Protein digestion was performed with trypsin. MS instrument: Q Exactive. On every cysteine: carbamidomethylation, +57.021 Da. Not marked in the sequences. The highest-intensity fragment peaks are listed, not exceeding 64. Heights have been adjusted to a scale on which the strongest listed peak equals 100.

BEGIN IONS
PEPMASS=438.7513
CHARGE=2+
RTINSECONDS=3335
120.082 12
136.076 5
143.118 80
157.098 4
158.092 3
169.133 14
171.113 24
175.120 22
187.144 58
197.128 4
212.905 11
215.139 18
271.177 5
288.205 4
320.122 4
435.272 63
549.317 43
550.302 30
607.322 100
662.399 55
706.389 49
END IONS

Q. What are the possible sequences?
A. GLVGN(+0.98)FLR, 98%

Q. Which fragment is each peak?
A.
imm F	120.082
a2	143.118
int VG	157.098
y1-NH3	158.092
b2	171.113
y1	175.120
y2-NH3	271.177
y2	288.205
int GN(+0.98)F	320.122
y3	435.272
y4	550.302
y5	607.322
y6	706.389

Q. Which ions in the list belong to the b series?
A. b2.

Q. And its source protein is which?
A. ATP synthase subunit delta (atpH, Q57B85), residues 78 to 85.

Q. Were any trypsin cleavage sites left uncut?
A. Missed sites: 0.